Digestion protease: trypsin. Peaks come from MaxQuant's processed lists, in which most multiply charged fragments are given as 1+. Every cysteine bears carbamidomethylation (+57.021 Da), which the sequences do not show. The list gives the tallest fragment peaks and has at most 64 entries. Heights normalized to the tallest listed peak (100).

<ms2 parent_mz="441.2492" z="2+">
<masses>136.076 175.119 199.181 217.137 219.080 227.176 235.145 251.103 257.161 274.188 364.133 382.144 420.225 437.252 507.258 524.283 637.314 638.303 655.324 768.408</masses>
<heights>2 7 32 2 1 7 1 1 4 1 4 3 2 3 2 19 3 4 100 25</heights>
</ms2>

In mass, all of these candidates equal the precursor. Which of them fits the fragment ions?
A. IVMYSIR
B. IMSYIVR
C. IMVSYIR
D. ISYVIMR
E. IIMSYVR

E, which is IIMSYVR.

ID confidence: secure
Matched peaks:
| m/z | ion |
|---|---|
| 175.119 | y(1) +R |
| 274.188 | y(2) +V |
| 437.252 | y(3) +Y |
| 524.283 | y(4) +S |
| 655.324 | y(5) +M |
| 768.408 | y(6) +I |
| 227.176 | b(2) +II |
| 257.161 | y(2)-NH3 |
| 420.225 | y(3)-NH3 |
| 507.258 | y(4)-NH3 |
| 637.314 | y(5)-H2O |
| 638.303 | y(5)-NH3 |
| 199.181 | a(2) |
| 219.080 | internal-MS |
| 251.103 | internal-SY |
| 364.133 | internal-MSY-H2O |
| 382.144 | internal-MSY |
| 136.076 | imm(Y) |